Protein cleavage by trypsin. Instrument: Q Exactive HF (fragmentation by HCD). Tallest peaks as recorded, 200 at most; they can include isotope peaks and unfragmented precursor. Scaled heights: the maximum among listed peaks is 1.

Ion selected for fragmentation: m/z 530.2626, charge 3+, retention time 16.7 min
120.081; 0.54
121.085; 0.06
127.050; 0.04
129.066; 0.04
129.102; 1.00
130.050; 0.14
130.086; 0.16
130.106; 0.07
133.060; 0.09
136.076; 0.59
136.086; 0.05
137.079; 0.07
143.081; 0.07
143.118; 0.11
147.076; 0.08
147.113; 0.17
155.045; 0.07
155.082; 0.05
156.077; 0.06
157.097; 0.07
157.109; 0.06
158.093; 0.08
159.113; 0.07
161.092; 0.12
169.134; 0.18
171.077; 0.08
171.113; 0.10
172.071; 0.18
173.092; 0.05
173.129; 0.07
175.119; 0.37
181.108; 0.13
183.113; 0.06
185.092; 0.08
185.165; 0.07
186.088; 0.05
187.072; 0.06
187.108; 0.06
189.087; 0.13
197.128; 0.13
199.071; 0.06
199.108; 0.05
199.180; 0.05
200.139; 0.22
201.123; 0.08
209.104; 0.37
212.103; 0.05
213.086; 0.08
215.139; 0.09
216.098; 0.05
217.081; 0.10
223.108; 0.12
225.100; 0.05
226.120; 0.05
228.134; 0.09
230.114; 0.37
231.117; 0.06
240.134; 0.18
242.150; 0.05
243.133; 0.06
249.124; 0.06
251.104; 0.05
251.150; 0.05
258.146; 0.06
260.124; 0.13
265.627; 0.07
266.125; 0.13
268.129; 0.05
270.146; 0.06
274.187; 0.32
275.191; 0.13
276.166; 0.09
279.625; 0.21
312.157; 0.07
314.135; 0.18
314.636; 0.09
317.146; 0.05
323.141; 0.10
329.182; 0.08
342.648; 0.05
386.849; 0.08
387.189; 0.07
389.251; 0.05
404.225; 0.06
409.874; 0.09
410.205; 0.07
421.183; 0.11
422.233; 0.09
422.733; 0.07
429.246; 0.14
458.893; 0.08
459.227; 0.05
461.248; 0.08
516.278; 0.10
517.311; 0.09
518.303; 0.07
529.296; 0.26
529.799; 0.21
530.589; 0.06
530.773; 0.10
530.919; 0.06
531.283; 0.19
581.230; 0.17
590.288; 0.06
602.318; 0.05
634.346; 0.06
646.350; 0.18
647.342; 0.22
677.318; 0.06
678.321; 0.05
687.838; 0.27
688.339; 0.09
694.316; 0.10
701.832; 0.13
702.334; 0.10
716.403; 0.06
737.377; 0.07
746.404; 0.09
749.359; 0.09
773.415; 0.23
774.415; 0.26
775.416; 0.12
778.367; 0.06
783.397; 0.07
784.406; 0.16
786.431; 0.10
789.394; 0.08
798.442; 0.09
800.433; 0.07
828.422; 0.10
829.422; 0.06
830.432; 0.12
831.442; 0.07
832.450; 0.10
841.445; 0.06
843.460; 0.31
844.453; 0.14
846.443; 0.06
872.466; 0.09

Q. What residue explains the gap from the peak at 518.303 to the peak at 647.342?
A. With a residue mass of 129.043, glutamate (E) matches the gap of 129.039.

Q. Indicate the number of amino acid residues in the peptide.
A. 14 residues.

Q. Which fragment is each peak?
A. 175.119 is y1 | 389.251 is y3 | 518.303 is y4 | 647.342 is y5 | 746.404 is y6 | 843.460 is y7 | 422.233 is y7^2 | 516.278 is y9^2 | 209.104 is b2 | 421.183 is b4 | 279.625 is b5^2 | 323.141 is b6^2 | 157.109 is y1-H2O | 158.093 is y1-NH3 | 314.135 is b6-H2O^2 | 181.108 is a2 | 314.636 is b6-H2O^2 isotope | 422.733 is y7^2 isotope

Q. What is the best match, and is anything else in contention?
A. HAPDHSTPVEETLR (confident)

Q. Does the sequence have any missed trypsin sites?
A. None were missed.